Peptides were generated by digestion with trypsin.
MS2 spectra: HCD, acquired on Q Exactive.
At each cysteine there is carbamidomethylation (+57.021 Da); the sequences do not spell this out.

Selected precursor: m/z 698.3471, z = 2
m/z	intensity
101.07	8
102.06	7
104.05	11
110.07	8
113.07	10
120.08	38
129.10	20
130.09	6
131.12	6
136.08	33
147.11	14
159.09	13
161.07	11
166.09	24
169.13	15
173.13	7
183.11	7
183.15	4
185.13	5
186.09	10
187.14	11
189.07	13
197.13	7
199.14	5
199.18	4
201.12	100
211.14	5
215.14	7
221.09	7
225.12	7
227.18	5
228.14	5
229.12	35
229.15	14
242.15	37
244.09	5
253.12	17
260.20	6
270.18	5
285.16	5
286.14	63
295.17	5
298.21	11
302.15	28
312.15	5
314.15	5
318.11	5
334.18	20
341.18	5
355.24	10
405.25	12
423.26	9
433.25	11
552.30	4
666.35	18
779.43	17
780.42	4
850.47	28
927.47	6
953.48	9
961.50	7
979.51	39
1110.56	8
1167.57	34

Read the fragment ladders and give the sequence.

The precursor m/z of 698.3471 at charge 2+ translates to a neutral mass of 1394.680 Da.

Reading from the C-terminal end, the y series starts at water plus a proton (19.018):
y1 147.11: +128.09 = K
y2 260.20: +113.09 = L/I
y3 423.26: +163.06 = Y
y4 552.30: +129.04 = E
y5 666.35: +114.05 = N
y6 779.43: +113.08 = L/I
y7 850.47: +71.04 = A
y8 979.51: +129.04 = E
y9 1110.56: +131.05 = M
y10 1167.57: +57.01 = G
MH+ minus the last y ion: 228.12 = a gap that fits D + L/I, or E + V (order open)

b series, reading in from the N-terminus, initial value a proton (1.007):
b2 229.12: +228.11 = a gap that fits D + L/I, or E + V, or M + P (order open)
b3 286.14: +57.02 = G

These steps get as far as [228.11 Da]GMEALNEYLK, leaving the gaps open. L is written for L/I.

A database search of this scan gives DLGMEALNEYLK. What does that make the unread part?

228.11: DL, 228.111 by calculation
Total: 1394.675 Da calculated, 1394.680 Da from the precursor.

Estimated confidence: near certain, 99%
Explained peaks:
201.12  a2
286.14  b3
979.51  y8
229.12  b2
1167.57  y10
136.08  Y immonium
850.47  y7
129.10  y1-H2O
666.35  y5
779.43  y6
147.11  y1
189.07  internal GM
405.25  y3-H2O
161.07  internal GM-CO
104.05  M immonium
423.26  y3
1110.56  y9
102.06  E immonium
961.50  y8-H2O
260.20  y2
130.09  y1-NH3
244.09  internal NE
228.14  internal LN
318.11  internal GME
185.13  internal AL
552.30  y4